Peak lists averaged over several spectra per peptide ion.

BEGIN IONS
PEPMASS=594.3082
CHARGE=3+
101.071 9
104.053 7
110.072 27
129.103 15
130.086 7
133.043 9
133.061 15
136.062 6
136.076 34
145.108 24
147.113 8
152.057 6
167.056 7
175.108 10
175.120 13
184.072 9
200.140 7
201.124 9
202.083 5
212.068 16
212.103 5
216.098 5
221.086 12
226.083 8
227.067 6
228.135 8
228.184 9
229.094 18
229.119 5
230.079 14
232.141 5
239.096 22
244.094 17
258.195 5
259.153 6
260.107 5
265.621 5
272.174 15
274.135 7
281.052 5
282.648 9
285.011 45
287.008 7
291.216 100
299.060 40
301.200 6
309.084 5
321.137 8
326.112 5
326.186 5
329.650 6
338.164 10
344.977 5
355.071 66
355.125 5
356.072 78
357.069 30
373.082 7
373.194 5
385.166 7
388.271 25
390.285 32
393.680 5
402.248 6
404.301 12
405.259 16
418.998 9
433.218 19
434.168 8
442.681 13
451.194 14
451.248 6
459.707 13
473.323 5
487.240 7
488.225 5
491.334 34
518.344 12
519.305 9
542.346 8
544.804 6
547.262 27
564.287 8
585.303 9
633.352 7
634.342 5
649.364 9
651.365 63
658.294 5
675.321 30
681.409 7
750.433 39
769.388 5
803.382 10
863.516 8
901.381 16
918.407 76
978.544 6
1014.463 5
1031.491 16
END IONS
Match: (+144.10)-SSNNQQDIVC(+57.02)TVK(+144.10) - 99%
Monoisotopic mass: 1779.9029 Da
Backbone bonds with an ion: 11 of 12
From protein: Merozoite surface protein P12 (PF12, C6KSX0)
Residues: 202-214
Species: Plasmodium falciparum
Marked peaks:
101.071: Imm-Q
133.043: Imm-C(cam)
145.108: cleaved tag
232.141: b1
291.216: y1
326.186: y4^2+
373.194: internal-IVC(+57.02)
390.285: y2
433.218: b3
473.323: y3-18
488.225: internal-DIVC(+57.02)
491.334: y3
544.804: y8-18^2+
547.262: b4
633.352: y4-18
634.342: y4-17
651.365: y4
658.294: b5-17
675.321: b5
750.433: y5
803.382: b6
863.516: y6
901.381: b7-17
918.407: b7
978.544: y7
1014.463: b8-17
1031.491: b8

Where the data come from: The sample was taken from Plasmodium falciparum. Acquired with HCD fragmentation.